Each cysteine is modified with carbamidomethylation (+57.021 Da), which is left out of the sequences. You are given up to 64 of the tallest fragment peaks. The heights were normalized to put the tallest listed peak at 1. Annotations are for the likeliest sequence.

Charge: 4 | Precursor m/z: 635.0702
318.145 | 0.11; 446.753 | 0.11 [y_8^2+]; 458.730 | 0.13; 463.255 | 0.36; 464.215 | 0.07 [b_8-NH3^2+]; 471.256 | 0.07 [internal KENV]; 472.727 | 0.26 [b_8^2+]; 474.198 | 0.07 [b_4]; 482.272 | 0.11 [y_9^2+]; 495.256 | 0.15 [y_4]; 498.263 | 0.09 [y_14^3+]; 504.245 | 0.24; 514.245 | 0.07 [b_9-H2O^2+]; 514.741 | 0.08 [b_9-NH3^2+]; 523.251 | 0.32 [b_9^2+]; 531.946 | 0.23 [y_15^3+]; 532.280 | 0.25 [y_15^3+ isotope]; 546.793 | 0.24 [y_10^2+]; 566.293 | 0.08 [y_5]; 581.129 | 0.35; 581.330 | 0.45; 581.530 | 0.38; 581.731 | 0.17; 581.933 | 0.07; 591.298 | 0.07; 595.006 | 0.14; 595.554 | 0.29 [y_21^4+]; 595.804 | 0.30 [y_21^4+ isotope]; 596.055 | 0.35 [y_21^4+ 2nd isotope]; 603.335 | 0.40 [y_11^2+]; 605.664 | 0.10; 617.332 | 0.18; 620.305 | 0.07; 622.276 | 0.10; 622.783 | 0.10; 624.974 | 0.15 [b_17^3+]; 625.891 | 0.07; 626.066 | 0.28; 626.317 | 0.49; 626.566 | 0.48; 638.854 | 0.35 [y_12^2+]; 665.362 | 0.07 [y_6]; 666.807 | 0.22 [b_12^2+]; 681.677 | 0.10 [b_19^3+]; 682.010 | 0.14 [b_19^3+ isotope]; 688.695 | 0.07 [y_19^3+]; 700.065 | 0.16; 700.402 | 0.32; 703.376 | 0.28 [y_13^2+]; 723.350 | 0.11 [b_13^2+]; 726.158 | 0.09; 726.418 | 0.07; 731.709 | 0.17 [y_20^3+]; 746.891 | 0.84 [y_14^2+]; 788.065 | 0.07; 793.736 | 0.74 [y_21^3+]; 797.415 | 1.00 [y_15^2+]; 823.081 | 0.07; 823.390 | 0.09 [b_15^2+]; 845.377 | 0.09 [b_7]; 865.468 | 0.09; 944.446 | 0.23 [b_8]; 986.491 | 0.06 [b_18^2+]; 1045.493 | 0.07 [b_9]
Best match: ASWEKENVTSEALEAARVAANKY
Confidence: 99%
Modified residues: none
Formula: C110H173N31O38
Bond coverage: 15 of 22
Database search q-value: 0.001
Precursor neutral mass: 2536.252 Da

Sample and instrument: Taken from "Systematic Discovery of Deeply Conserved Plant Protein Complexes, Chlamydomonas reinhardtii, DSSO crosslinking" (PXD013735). The sample analysed here came from Chlamydomonas reinhardtii. Digested with chymotrypsin. MS2 spectra: CID, acquired on Orbitrap Fusion Lumos.